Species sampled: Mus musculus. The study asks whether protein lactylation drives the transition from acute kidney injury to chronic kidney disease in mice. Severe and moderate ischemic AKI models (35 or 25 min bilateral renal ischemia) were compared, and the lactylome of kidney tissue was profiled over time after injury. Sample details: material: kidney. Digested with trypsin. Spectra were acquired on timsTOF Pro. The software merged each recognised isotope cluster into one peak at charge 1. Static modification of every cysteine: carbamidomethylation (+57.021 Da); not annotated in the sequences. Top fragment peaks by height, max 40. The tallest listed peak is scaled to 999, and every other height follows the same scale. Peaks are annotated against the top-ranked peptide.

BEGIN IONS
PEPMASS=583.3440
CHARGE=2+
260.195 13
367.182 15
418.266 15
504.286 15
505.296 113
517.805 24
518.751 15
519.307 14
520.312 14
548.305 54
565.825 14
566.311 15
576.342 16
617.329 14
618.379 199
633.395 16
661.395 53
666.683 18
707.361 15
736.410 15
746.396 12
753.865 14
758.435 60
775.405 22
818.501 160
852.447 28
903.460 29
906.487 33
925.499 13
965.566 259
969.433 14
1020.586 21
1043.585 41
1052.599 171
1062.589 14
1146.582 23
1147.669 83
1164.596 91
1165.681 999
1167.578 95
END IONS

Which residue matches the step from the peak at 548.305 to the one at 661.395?
The separation is 113.090, consistent with leucine or isoleucine (L/I) at residue mass 113.084.

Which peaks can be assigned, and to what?
260.195  y(2)
418.266  y(4)
505.296  y(5)
618.379  y(6)
818.501  y(7)
965.566  y(8)
1052.599  y(9)
548.305  b(4)
661.395  b(5)
906.487  b(8)
517.805  y(9)-H2O²⁺
520.312  a(4)
633.395  a(5)
1165.681  p

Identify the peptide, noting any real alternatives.
LSFK[Lactyl]LSSALK
Estimated probability: 90%

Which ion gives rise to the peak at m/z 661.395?
Identity of m/z 661.395: b(5) - the first 5 residues (LSFKL), charge 1+.

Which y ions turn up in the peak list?
y2, y4, y5, y6, y7, y8 and y9.

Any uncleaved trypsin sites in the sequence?
Zero missed sites.